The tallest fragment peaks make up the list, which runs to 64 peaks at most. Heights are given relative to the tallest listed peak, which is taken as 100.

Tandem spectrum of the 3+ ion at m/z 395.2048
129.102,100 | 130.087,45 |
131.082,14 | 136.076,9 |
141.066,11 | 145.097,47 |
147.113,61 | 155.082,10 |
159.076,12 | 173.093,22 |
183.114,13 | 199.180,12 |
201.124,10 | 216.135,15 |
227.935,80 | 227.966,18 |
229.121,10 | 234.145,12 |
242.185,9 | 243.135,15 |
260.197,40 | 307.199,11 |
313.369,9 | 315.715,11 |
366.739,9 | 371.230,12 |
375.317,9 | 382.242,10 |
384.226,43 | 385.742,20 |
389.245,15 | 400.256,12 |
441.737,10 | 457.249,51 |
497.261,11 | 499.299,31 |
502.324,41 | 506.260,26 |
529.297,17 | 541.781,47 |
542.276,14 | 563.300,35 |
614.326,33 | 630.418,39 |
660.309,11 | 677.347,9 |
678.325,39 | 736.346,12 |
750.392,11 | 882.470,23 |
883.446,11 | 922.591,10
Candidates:
* TAEDYRTLSK (99%)
Modifications: none
Precursor error: +3.8 ppm
Matched intensity: 39%
Bond coverage: 6 of 9
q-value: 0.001
Measured neutral mass: 1182.593 Da
Residues whose order the peaks leave open: Y5-L8
Peaks accounted for:
129.102,100 <y1-H2O> | 130.087,45 <y1-NH3> |
131.082,14 <n/a> | 136.076,9 <imm(Y)> |
141.066,11 <n/a> | 145.097,47 <a2> |
147.113,61 <y1> | 155.082,10 <b2-H2O> |
159.076,12 <n/a> | 173.093,22 <b2> |
183.114,13 <n/a> | 199.180,12 <n/a> |
201.124,10 <n/a> | 216.135,15 <y2-H2O> |
227.935,80 <n/a> | 227.966,18 <n/a> |
229.121,10 <n/a> | 234.145,12 <y2> |
242.185,9 <n/a> | 243.135,15 <n/a> |
260.197,40 <n/a> | 307.199,11 <n/a> |
313.369,9 <n/a> | 315.715,11 <n/a> |
366.739,9 <n/a> | 371.230,12 <n/a> |
375.317,9 <n/a> | 382.242,10 <n/a> |
384.226,43 <y6++> | 385.742,20 <n/a> |
389.245,15 <n/a> | 400.256,12 <n/a> |
441.737,10 <y7++> | 457.249,51 <n/a> |
497.261,11 <n/a> | 499.299,31 <n/a> |
502.324,41 <n/a> | 506.260,26 <y8++> |
529.297,17 <n/a> | 541.781,47 <y9++> |
542.276,14 <n/a> | 563.300,35 <n/a> |
614.326,33 <n/a> | 630.418,39 <n/a> |
660.309,11 <n/a> | 677.347,9 <n/a> |
678.325,39 <n/a> | 736.346,12 <n/a> |
750.392,11 <n/a> | 882.470,23 <y7> |
883.446,11 <n/a> | 922.591,10 <n/a>

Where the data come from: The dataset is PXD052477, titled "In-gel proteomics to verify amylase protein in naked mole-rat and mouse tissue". Species in the dataset: Mus musculus and Heterocephalus glaber. Recorded for this sample: extract: in-gel tryptic digest. The proteins had been digested by trypsin. Acquisition details: instrument Orbitrap Exploris 480, fragmentation HCD.